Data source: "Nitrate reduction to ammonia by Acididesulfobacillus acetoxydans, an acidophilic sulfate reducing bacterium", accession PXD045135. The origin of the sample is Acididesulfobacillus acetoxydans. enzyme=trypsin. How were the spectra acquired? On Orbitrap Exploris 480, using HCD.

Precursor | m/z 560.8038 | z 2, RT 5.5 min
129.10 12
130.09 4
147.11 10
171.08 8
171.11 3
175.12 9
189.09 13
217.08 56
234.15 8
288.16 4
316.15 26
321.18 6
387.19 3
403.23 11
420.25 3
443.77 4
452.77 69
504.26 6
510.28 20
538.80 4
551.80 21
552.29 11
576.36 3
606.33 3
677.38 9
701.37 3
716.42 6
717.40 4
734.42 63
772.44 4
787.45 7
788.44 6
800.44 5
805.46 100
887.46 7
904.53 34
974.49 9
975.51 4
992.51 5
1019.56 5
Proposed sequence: TDVAGTRVSSK (confident, 99%)
Molecular formula: C45H81N15O18 | Calculated mass: 1119.5884 Da | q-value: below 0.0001 | Organism: Acididesulfobacillus acetoxydans | Neutral mass: 1119.593 Da | Order taken from the database: G5-T6
Annotated peaks:
- 147.11: y1 +K
- 234.15: y2 +S
- 321.18: y3 +S
- 420.25: y4 +V
- 576.36: y5 +R
- 734.42: y7 +GT
- 805.46: y8 +A
- 403.23: y8 2+
- 904.53: y9 +V
- 452.77: y9 2+
- 1019.56: y10 +D
- 510.28: y10 2+
- 217.08: b2 +TD
- 316.15: b3 +V
- 387.19: b4 +A
- 701.37: b7 +GTR
- 800.44: b8 +V
- 887.46: b9 +S
- 974.49: b10 +S
- 129.10: y1-H2O
- 130.09: y1-NH3
- 716.42: y7-H2O
- 787.45: y8-H2O
- 788.44: y8-NH3
- 443.77: y9-H2O 2+
- 189.09: a2
- 288.16: a3
- 772.44: a8
- 551.80: prec-H2O 2+
- 552.29: prec-NH3 2+
- 171.11: VA internal